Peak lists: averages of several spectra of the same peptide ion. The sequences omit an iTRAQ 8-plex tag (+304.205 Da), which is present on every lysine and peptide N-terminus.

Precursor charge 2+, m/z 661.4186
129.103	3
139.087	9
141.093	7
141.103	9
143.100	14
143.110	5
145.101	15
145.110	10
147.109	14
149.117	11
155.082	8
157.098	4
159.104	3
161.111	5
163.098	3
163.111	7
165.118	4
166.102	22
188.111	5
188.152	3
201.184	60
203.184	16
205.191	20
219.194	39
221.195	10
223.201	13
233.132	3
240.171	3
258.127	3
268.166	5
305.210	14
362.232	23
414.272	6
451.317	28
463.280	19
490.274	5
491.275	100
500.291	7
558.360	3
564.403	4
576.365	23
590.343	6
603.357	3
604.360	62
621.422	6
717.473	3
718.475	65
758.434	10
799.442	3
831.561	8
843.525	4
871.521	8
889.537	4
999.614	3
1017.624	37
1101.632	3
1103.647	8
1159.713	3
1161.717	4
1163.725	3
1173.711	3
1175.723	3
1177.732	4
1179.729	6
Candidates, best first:
  GEIPGLK	very high, 99%
Mods: only the fixed ones
Chemical formula: C46[13C]14H104N14[15N]2O16
Theoretical neutral mass: 1320.8227 Da
Matched intensity: 47%
Stretches of unproven order: none
Marked peaks: b2+ at 491.28, y4+ at 718.48, b3+ at 604.36, y1+ at 451.32, b1+ at 362.23, a3+ at 576.37, a2+ at 463.28, cleaved tag at 305.21, b5+ at 758.43, b6+ at 871.52, y5+ at 831.56, internal PG at 155.08, y3+ at 621.42, internal IPG at 268.17, a6+ at 843.53, y2+ at 564.40

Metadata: Material from Escherichia coli was analysed. Fragmentation was carried out by HCD.